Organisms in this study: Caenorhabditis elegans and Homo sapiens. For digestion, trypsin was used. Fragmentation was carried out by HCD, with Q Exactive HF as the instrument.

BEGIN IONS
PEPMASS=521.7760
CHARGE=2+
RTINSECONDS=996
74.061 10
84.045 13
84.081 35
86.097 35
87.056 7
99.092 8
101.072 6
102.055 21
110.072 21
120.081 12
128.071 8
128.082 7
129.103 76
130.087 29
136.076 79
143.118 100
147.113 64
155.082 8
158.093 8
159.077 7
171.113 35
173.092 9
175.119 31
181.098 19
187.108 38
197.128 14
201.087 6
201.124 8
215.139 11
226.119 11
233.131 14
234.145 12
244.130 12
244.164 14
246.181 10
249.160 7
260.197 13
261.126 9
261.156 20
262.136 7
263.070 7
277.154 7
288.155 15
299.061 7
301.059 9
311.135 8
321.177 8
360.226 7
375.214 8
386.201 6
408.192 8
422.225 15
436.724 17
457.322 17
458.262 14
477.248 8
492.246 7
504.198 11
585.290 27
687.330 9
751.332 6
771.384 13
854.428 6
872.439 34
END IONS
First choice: AVTK(+58.01)YTSSK 75%
Measured neutral mass: 1041.537 Da
Matched peaks:
| m/z | ion |
|---|---|
| 74.061 | Imm-T |
| 84.081 | Imm-K-NH3 |
| 129.103 | y1-H2O |
| 130.087 | y1-NH3 |
| 136.076 | Imm-Y |
| 143.118 | a2 |
| 147.113 | y1 |
| 171.113 | b2 |
| 201.124 | internal-VT |
| 234.145 | y2 |
| 244.164 | a3 |
| 288.155 | internal-TK(+58.01) |
| 321.177 | y3 |
| 386.201 | y6^2+ |
| 422.225 | y4 |
| 436.724 | y7^2+ |
| 458.262 | b4 |
| 477.248 | y8-H2O^2+ |
| 585.290 | y5 |
| 771.384 | y6 |
| 854.428 | y7-H2O |
| 872.439 | y7 |